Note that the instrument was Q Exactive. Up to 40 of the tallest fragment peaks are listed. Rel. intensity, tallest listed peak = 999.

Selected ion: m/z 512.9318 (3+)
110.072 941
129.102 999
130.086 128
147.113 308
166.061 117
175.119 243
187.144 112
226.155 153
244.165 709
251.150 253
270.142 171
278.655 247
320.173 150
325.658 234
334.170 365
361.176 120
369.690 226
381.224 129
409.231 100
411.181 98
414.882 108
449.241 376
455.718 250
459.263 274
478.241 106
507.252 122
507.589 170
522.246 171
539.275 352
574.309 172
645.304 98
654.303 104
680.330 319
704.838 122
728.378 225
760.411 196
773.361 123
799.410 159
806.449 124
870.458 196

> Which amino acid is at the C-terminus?
Lysine, i.e. K.

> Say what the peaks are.
110.072 [immonium H]; 129.102 [y1-H2O]; 130.086 [y1-NH3]; 147.113 [y1]; 226.155 [y2-H2O]; 244.165 [y2]; 251.150 [LH internal]; 270.142 [b4^2+]; 325.658 [b5-NH3^2+]; 334.170 [b5^2+]; 361.176 [b6-NH3^2+]; 369.690 [b6^2+]; 381.224 [y3]; 411.181 [C[Carbamidomethyl]LH internal]; 507.252 [prec-NH3^3+]; 507.589 [prec-NH3^3+ 13C]; 522.246 [b9^2+]; 539.275 [b4]; 704.838 [y12^2+]; 728.378 [y6]; 799.410 [y7]; 806.449 [y8-CH4SO]; 870.458 [y8]

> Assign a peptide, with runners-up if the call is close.
KC[Carbamidomethyl]LHQAASM[Oxidation]IHPK (confidence 0.99)